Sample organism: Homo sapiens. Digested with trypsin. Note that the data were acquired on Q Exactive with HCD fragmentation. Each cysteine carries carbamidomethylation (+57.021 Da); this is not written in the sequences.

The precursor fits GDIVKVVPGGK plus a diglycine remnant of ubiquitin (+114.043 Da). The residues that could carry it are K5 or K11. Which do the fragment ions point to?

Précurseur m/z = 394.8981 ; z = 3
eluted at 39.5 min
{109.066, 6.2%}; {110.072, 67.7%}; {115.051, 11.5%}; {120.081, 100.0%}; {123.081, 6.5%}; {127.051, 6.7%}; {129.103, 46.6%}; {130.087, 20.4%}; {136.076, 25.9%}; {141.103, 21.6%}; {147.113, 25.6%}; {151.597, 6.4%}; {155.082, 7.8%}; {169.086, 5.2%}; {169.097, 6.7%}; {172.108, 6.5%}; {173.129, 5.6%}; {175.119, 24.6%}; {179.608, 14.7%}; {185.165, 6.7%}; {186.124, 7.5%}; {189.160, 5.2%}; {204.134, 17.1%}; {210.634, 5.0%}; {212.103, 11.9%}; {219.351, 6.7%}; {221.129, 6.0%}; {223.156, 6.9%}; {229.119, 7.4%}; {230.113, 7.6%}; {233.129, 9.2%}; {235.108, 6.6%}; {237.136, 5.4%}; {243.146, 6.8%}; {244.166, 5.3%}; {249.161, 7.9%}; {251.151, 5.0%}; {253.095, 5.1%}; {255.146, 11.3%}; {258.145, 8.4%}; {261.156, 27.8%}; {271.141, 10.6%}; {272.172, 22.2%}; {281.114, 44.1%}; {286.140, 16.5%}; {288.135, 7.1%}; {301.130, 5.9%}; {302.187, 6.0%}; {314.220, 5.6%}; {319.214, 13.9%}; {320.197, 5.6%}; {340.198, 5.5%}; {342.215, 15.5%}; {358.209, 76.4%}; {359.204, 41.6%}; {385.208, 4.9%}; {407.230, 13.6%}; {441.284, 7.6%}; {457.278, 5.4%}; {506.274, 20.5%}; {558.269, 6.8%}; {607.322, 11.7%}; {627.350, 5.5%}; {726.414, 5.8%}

The modification is placed on K5, which gives GDIVK(+114.04)VVPGGK. The signal assigned to y1 at 147.113, y2 at 204.134 and y4 at 358.209 is compatible with K5 and not with K11.

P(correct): 0.90
Annotated peaks: 147.113 is y1 +K; 204.134 is y2 +G; 261.156 is y3 +G; 358.209 is y4 +P; 179.608 is y4++; 457.278 is y5 +V; 286.140 is b3 +GDI; 385.208 is b4 +V; 627.350 is b5 +K(+114.04); 726.414 is b6 +V; 129.103 is y1-H2O; 130.087 is y1-NH3; 186.124 is y2-H2O; 243.146 is y3-H2O; 340.198 is y4-H2O; 258.145 is a3; 212.103 is int. PGG; 441.284 is int. VK(+114.04)V